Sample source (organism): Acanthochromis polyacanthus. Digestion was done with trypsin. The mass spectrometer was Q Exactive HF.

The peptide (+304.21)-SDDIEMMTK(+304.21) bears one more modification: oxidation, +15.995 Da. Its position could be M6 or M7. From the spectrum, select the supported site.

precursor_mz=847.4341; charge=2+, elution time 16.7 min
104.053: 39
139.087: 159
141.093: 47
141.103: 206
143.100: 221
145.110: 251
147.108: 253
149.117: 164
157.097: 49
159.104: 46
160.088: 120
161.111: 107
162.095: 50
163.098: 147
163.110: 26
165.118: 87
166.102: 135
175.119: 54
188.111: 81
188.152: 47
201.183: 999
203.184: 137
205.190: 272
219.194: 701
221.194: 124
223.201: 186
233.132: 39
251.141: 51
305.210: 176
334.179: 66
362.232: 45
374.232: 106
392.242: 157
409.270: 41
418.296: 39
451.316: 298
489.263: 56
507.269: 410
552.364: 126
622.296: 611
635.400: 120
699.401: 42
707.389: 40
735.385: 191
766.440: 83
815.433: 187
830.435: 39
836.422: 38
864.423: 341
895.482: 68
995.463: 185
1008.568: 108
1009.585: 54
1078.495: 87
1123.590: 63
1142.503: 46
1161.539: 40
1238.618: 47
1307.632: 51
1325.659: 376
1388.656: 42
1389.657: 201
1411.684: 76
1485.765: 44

Take y3 at 699.401 and b6 at 995.463: this evidence fits M7 and not M6. The modification lies on M7, hence (+304.21)-SDDIEMM(+15.99)TK(+304.21).

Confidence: very high
Fragment ions: 104.053 [imm M], 305.210 [intact tag], 392.242 [b1], 451.316 [y1], 489.263 [b2-H2O], 507.269 [b2], 552.364 [y2], 622.296 [b3], 635.400 [y3-CH4SO], 699.401 [y3], 707.389 [a4], 735.385 [b4], 766.440 [y4-CH4SO], 815.433 [precursor-CH4SO 2+], 830.435 [y4], 836.422 [a5], 864.423 [b5], 895.482 [y5-CH4SO], 995.463 [b6], 1008.568 [y6-CH4SO], 1078.495 [b7-CH4SO], 1123.590 [y7-CH4SO], 1142.503 [b7], 1238.618 [y8-CH4SO]